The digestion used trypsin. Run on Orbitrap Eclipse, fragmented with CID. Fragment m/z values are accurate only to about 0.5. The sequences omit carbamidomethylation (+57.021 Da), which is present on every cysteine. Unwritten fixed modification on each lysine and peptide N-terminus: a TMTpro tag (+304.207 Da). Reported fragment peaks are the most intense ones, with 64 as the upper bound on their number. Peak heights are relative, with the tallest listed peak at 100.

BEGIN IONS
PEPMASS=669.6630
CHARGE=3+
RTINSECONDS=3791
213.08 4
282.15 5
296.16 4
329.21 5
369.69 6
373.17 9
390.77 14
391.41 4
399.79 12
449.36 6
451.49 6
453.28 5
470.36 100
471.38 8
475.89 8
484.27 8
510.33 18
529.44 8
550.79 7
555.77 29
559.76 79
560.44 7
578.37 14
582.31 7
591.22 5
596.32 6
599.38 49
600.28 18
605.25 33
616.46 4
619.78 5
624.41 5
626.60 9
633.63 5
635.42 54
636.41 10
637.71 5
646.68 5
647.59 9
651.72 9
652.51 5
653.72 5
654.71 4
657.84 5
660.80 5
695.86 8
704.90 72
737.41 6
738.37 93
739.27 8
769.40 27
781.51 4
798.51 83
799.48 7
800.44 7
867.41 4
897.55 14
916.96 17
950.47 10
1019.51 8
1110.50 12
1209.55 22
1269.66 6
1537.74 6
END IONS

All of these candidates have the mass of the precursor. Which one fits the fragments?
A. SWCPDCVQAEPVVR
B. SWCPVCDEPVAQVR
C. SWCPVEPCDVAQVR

Answer: A
Matched ions (b and y): 16 for A, 7 for B and 4 for C.

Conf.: confident, 99%
Fragment matches: 373.17 is y3 | 390.77 is y7-H2O++ | 399.79 is y7++ | 449.36 is y8++ | 453.28 is y4-NH3 | 470.36 is y4 | 471.38 is y4 iso1 | 475.89 is b5++ | 529.44 is y9++ | 555.77 is b6++ | 560.44 is b2-H2O | 578.37 is b2 | 582.31 is y5-NH3 | 596.32 is b7-H2O++ | 599.38 is y5 | 600.28 is y5 iso1 | 605.25 is b7++ | 626.60 is y11-H2O++ | 635.42 is y11++ | 695.86 is b9-H2O++ | 704.90 is b9++ | 738.37 is b3 | 739.27 is b3 iso1 | 769.40 is b10++ | 781.51 is y7-NH3 | 798.51 is y7 | 867.41 is b12++ | 897.55 is y8 | 916.96 is b13++ | 950.47 is b5 | 1110.50 is b6 | 1209.55 is b7 | 1269.66 is y11 | 1537.74 is b10